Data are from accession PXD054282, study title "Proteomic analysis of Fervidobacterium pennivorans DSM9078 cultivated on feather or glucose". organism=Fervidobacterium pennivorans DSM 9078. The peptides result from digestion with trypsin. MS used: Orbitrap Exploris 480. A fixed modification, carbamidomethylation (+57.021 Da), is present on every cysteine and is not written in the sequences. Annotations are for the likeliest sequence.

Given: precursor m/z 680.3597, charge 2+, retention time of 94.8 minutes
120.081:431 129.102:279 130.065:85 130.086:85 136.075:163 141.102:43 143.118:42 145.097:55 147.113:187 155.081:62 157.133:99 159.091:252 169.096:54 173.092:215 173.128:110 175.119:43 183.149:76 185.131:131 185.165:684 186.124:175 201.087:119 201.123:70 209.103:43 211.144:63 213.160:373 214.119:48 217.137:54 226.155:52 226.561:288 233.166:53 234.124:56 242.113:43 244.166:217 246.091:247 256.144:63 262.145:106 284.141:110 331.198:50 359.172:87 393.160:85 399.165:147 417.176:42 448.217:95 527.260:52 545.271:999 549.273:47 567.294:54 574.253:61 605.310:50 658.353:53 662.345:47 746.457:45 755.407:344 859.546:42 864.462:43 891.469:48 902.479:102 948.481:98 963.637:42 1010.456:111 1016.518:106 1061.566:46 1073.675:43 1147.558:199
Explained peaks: 120.081 imm F, 129.102 y1-H2O, 130.086 y1-NH3, 147.113 y1, 159.091 imm W, 183.149 int. PI-CO, 185.165 a2, 211.144 int. PI, 213.160 b2, 246.091 int. MN, 256.144 int. PW-CO, 284.141 int. PW, 359.172 int. IMN, 393.160 int. MNF, 399.165 int. PWD, 448.217 y3, 527.260 y4-H2O, 545.271 y4, 605.310 b5, 658.353 y5, 755.407 y6, 902.479 y7, 1016.518 y8, 1147.558 y9
Possible sequences:
#1 VIMNFPIPWDK: 99%
Elemental formula: C66H98N14O15S
Theoretical neutral mass: 1358.7057 Da
Error: -0.6 ppm
Intensity explained: 61%
Cleavages seen: 8 of 10
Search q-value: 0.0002
From protein: tRNA (guanine-N(7)-)-methyltransferase (trmB, H9UCX0)
Position in protein: 106-116
Protein's organism: Fervidobacterium pennivorans
Observed mass: 1358.705 Da
Order not fixed by the main ion series: V1-I2, W9-D10